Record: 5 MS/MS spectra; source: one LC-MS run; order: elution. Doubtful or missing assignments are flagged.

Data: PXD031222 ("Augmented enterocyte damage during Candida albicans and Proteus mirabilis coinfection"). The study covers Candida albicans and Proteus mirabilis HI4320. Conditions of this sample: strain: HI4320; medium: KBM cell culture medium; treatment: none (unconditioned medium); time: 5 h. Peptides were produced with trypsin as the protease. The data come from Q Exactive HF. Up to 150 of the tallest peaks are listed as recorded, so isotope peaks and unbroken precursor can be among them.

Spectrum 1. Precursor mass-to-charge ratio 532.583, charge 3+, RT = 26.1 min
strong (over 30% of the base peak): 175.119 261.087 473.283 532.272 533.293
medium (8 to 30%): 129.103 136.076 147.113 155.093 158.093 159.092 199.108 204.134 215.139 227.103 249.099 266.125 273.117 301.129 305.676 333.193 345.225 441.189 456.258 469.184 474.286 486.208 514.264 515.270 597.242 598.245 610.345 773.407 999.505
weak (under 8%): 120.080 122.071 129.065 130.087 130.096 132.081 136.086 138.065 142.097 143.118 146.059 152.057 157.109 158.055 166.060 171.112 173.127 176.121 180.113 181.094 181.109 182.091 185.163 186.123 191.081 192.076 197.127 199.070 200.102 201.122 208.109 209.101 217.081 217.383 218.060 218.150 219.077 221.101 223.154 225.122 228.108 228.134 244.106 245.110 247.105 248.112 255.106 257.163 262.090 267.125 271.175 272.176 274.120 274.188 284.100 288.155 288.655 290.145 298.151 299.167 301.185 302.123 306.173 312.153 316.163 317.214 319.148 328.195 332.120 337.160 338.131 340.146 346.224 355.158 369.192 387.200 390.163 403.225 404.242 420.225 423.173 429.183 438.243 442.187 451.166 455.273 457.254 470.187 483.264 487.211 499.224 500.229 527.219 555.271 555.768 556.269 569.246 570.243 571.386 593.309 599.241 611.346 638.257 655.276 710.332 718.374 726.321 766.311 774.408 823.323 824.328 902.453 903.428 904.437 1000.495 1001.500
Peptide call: YN(-17.03)AHQPEYHQAVR
Posterior probability: 0.35
Next best: YNAHQ(-17.03)PEYHQAVR, probability 0.35; anything else, probability 0.30
The doubt is over which residue is modified.
Peak labels for the first candidate: y1 at 175.119 | y2 at 274.188 | y3 at 345.225 | y4 at 473.283 | y5 at 610.345 | y5++ at 305.676 | y6 at 773.407 | y7 at 902.453 | y8 at 999.505 | b2 at 261.087 | b4 at 469.184 | b5 at 597.242 | y1-H2O at 157.109 | y1-NH3 at 158.093 | y2-NH3 at 257.163 | y3-NH3 at 328.195 | y4-H2O at 455.273 | y4-NH3 at 456.258 | y9-NH3++ at 555.768 | a4 at 441.189 | a5 at 569.246 | int. AV-CO at 143.118 | int. AV at 171.112 | int. AH-CO at 181.109 | int. PE-CO at 199.108 | int. QA at 200.102 | int. AH at 209.101 | int. PE at 227.103 | int. HQ at 266.125 | int. YH at 301.129 | int. AHQ at 337.160 | int. YHQA at 500.229 | int. PEYHQA at 726.321 | Imm-Y at 136.076 | y1 M+1 at 176.121 | int. PE M+1 at 228.108 | b2 M+1 at 262.090 | b4 M+1 at 470.187 | y4 M+1 at 474.286 | y9-NH3++ M+1 at 556.269 | b5 M+1 at 598.245 | y5 M+1 at 611.346 | y6 M+1 at 774.408

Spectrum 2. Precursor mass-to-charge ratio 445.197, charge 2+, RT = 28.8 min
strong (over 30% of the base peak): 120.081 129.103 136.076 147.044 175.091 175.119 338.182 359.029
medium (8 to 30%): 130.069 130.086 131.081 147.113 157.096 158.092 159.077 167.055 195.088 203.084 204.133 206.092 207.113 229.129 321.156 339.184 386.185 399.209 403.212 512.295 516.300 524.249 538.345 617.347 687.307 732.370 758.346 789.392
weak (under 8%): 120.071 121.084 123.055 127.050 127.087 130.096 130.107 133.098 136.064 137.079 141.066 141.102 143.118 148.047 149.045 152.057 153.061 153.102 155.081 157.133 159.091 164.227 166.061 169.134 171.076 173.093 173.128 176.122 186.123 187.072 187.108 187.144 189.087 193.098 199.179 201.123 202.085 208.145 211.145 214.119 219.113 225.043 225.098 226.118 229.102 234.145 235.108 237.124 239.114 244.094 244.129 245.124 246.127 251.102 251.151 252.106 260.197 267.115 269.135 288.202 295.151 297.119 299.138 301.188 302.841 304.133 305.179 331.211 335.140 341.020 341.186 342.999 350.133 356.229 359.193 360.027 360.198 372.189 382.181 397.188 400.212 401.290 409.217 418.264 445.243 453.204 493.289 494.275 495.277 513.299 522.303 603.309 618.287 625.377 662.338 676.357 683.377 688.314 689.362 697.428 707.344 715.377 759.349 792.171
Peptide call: MAYADYR
Posterior probability: 0.99
Next best: nothing close
Backbone bonds with an ion: 6 of 6
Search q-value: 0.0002
Species: Proteus mirabilis
Residues whose order the peaks leave open: none
Peak labels: y1 at 175.119 | y2 at 338.182 | y3 at 453.204 | y4 at 524.249 | y5 at 687.307 | y6 at 758.346 | b2 at 203.084 | y1-NH3 at 158.092 | y2-NH3 at 321.156 | a2 at 175.091 | int. YAD at 350.133 | Imm-Y at 136.076 | Imm-Y M+1 at 137.079 | y1 M+1 at 176.122 | y2 M+1 at 339.184 | y5 M+1 at 688.314 | y6 M+1 at 759.349

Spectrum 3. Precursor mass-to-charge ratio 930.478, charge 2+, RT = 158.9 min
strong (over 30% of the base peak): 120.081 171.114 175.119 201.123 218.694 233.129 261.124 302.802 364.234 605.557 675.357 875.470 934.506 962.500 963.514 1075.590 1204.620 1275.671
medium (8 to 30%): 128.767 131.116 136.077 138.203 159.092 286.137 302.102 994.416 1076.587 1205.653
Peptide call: LGLN(+0.98)GEAELSSLSGGWLR
Posterior probability: 0.90
Next best: nothing close
Backbone bonds with an ion: 8 of 17
Species: Proteus mirabilis
Residues whose order the peaks leave open: L1-G2, L3-E6, S11-L12, S13-L17
Peak labels: y1 at 175.119 | y6 at 675.357 | y8 at 875.470 | y9 at 962.500 | y10 at 1075.590 | y11 at 1204.620 | y12 at 1275.671 | b2 at 171.114 | int. LS at 201.123 | Imm-W at 159.092 | y10 M+1 at 1076.587

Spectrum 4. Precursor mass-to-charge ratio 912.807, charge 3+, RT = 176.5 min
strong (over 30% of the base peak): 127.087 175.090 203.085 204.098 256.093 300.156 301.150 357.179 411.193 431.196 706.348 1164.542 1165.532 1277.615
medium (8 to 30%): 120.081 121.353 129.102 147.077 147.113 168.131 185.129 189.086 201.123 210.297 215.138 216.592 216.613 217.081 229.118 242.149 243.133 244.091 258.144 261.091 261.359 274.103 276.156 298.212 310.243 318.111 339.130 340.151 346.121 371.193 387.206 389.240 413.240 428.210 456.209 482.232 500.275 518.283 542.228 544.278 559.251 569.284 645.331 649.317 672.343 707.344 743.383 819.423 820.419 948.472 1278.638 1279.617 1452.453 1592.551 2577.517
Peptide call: AM(+15.99)LQDIAILTNGTVISEEIGMELEK via the M+2 peak
Posterior probability: 0.85
Next best: anything else, probability 0.15
Backbone bonds with an ion: 10 of 24
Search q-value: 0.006
Species: Proteus mirabilis
Residues whose order the peaks leave open: A1-V14, S16-E17
Peak labels: y1 at 147.113 | y2 at 276.156 | y3 at 389.240 | y4 at 518.283 | y5 at 649.317 | y6 at 706.348 | y7 at 819.423 | y8 at 948.472 | y10 at 1164.542 | y11 at 1277.615 | y1-H2O at 129.102 | y2-H2O at 258.144 | y4-H2O at 500.275 | int. IAI at 298.212 | int. DIA at 300.156 | int. GME at 318.111 | int. LQD at 357.179 | int. DIAI at 413.240 | int. EIGM at 431.196

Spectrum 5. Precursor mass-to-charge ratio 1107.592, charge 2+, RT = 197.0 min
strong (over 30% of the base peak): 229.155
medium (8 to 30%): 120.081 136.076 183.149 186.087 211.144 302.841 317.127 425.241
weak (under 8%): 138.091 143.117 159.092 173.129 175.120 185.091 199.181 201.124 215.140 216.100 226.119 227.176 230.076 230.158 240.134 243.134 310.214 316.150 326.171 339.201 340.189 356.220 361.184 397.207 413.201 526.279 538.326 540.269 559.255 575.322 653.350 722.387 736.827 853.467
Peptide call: SIDPIVDITNFVLLEMGQPL
Posterior probability: 0.85
Next best: anything else, probability 0.15
Backbone bonds with an ion: 5 of 19
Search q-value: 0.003
Species: Proteus mirabilis
Residues whose order the peaks leave open: S1-I2, I5-I8, T9-Q18, P19-L20
Peak labels: y2 at 229.155 | b2 at 201.124 | b3 at 316.150 | b4 at 413.201 | b8 at 853.467 | y2-H2O at 211.144 | y3-H2O at 339.201 | y3-NH3 at 340.189 | y4-NH3 at 397.207 | a2 at 173.129 | int. GQ at 186.087 | int. LL-CO at 199.181 | int. IT at 215.140 | int. TN at 216.100 | int. QP at 226.119 | int. LL at 227.176 | int. LE at 243.134 | int. PIV at 310.214 | int. MGQ at 317.127 | int. IDP at 326.171 | int. LLE at 356.220 | int. DPIV at 425.241 | int. PIVDI at 538.326 | Imm-F at 120.081 | y2 M+1 at 230.158